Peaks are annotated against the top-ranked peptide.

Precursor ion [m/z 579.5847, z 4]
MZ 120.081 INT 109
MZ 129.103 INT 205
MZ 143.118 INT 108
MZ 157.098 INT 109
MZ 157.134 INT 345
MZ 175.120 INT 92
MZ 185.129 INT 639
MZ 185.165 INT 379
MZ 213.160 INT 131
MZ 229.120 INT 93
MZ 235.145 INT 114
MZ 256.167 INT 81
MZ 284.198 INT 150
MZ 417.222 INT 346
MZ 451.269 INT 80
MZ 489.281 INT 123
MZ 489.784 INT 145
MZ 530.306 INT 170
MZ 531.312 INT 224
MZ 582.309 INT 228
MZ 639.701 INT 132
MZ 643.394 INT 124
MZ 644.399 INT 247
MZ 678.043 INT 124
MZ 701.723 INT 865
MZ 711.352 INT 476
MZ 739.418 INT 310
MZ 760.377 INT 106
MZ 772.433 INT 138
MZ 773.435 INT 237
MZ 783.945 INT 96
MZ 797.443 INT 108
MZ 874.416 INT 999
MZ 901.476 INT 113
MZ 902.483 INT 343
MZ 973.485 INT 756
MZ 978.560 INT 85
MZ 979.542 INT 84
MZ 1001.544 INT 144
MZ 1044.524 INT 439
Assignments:
531.31 → y5
644.40 → y6
639.70 → y17^3+
678.04 → y18^3+
701.72 → y19^3+
739.42 → y20^3+
213.16 → b2
284.20 → b3
129.10 → y1-18
185.17 → a2
120.08 → imm(F)
Candidate: VLADLAVREKDDFAKIAELAK 0.90
Modifications: none
Chemical formula: C104H175N27O32
Calculated mass: 2314.2896 Da
Bond coverage: 6 of 20
Species: Nitratidesulfovibrio vulgaris
Order not shown by the fragments: L5-K15, A17-K21
Probably co-isolated: GVVEELLGQGR [z=2] - b2 157.10, y1 175.12, b3 256.17, y4 417.22, y5 530.31, y6 643.39, y7 772.43, b8 797.44, y8 901.48

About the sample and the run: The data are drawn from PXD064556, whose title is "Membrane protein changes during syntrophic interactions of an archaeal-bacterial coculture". Species in the dataset: Nitratidesulfovibrio vulgaris str. Hildenborough and Methanococcus maripaludis S2. Sample details: material: whole cells; medium: CCMA medium, anaerobic, 37 °C; time: stationary phase. For digestion, trypsin was used. Spectra were acquired by HCD fragmentation; the instrument was Orbitrap Exploris 480.